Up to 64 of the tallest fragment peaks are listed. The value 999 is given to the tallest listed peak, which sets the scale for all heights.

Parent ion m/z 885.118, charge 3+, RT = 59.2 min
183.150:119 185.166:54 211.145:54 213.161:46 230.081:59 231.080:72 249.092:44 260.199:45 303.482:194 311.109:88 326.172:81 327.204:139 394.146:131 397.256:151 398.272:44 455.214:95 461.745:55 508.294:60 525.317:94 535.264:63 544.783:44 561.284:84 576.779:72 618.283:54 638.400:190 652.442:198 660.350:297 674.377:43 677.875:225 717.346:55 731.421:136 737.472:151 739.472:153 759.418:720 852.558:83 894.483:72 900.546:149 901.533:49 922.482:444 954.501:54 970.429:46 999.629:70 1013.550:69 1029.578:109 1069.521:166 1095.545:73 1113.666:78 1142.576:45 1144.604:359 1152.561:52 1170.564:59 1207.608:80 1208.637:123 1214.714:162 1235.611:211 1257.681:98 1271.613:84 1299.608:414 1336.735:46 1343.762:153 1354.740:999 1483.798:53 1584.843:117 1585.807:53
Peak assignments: 183.150 -> internal-PI-CO, 211.145 -> internal-PI, 231.080 -> internal-M(ox)T-H2O, 249.092 -> internal-M(ox)T, 260.199 -> y2+, 311.109 -> internal-YM(ox), 326.172 -> internal-PID, 397.256 -> y3+, 455.214 -> internal-EPID, 461.745 -> b8++, 508.294 -> y4-NH3+, 525.317 -> y4+, 535.264 -> b9++, 561.284 -> b5+, 576.779 -> b10-H2O++, 618.283 -> internal-PIDEY, 638.400 -> y5+, 660.350 -> b6+, 677.875 -> y11++, 717.346 -> internal-PIDEYV, 731.421 -> a7+, 737.472 -> y6+, 759.418 -> b7+, 894.483 -> a8+, 900.546 -> y7+, 922.482 -> b8+, 1029.578 -> y8+, 1069.521 -> b9+, 1142.576 -> a10+, 1144.604 -> y9+, 1152.561 -> b10-H2O+, 1170.564 -> b10+, 1235.611 -> b11-CH4SO+, 1257.681 -> y10+, 1271.613 -> a11+, 1299.608 -> b11+, 1336.735 -> y11-H2O+, 1354.740 -> y11+, 1483.798 -> y12+, 1584.843 -> y13+
Rank 1: ARGFEVVYM(ox)TEPIDEYVIQHLK (high, 99%)
Mods: oxidation on M9
Bond coverage: 16 of 21
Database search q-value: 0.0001
Protein match: Heat shock protein 83 (Hsp83, P02828)
Location: 498-519
Protein's organism: Drosophila melanogaster
Measured neutral mass: 2652.332 Da
Likely interfering peptide: VLNVETNFISPPVIVK/2 at m/z 885.01, with 213.161 -> b2+, 327.204 -> b3+, 652.442 -> y6+, 739.472 -> y7+, 852.558 -> y8+, 999.629 -> y9+, 1113.666 -> y10+, 1214.714 -> y11+, 1343.762 -> y12+

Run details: The biological material was derived from Drosophila melanogaster. Sample conditions: material: cultured cells; medium: Schneider's Drosophila medium; time: 48 h. The peptides result from digestion with trypsin. Which instrument and fragmentation? Q Exactive HF and HCD.